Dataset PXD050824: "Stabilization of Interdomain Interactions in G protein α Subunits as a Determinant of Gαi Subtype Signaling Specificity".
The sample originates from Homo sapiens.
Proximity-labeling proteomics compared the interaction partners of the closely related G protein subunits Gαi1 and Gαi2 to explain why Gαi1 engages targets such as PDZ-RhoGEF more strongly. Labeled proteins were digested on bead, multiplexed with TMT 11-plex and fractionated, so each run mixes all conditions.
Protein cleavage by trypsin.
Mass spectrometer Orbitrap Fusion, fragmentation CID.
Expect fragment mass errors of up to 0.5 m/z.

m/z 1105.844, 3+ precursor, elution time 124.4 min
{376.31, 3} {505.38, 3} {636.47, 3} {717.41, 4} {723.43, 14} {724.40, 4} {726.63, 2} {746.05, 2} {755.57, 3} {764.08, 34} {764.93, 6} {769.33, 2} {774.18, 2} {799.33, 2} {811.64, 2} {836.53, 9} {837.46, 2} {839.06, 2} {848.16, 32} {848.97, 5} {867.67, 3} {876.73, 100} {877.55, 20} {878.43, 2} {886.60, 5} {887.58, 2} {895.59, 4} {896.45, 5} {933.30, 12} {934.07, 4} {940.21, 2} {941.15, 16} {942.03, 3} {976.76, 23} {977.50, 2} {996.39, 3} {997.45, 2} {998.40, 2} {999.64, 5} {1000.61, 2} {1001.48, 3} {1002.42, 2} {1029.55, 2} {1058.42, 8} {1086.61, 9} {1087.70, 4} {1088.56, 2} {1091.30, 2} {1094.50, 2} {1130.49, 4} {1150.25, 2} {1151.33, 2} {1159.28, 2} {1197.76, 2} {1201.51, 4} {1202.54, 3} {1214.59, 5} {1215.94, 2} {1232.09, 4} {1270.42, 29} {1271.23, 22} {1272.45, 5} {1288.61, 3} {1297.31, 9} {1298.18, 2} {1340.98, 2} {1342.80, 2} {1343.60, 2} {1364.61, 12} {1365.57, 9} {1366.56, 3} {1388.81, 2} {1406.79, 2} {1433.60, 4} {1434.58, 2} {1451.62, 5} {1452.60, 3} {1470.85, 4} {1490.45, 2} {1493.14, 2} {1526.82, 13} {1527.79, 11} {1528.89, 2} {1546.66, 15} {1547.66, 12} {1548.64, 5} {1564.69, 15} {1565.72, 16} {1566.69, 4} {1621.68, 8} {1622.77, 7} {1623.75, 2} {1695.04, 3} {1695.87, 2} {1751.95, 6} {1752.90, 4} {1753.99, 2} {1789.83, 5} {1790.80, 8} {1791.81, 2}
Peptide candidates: {"NSMHVDMADEAYSIGPAPSQQSYLSMEK[TMT6plex]": "99%"}
Molecular formula: C138[13C]4H220N35[15N]O49S3; Calculated mass: 3314.5097 Da; Intensity explained: 66%; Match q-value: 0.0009; Source protein: Methylcrotonoyl-CoA carboxylase subunit alpha, mitochondrial (MCCC1, Q96RQ3); Protein positions: 85-112; Observed mass: 3314.510 Da
Matched peaks: 376.31 = y1; 505.38 = y2; 636.47 = y3; 723.43 = y4; 724.40 = y4 isotope; 764.08 = y11 2+; 836.53 = y5; 837.46 = y5 isotope; 848.16 = y13 2+; 876.73 = y14 2+; 895.59 = b17 2+; 933.30 = y15 2+; 976.76 = y16 2+; 999.64 = y6; 1000.61 = y6 isotope; 1001.48 = b9; 1002.42 = b9 isotope; 1086.61 = y7; 1087.70 = y7 isotope; 1130.49 = b10; 1159.28 = b22 2+; 1201.51 = b11; 1202.54 = b11 isotope; 1214.59 = y8; 1297.31 = b24 2+; 1364.61 = b12; 1365.57 = b12 isotope; 1433.60 = b13-H2O; 1434.58 = b13-H2O isotope; 1451.62 = b13; 1452.60 = b13 isotope; 1470.85 = b27 2+; 1526.82 = y11; 1527.79 = y11 isotope; 1546.66 = b14-H2O; 1547.66 = b14-H2O isotope; 1564.69 = b14; 1565.72 = b14 isotope; 1621.68 = b15; 1622.77 = b15 isotope; 1695.04 = y13; 1695.87 = y13 isotope; 1751.95 = y14; 1752.90 = y14 isotope; 1789.83 = b17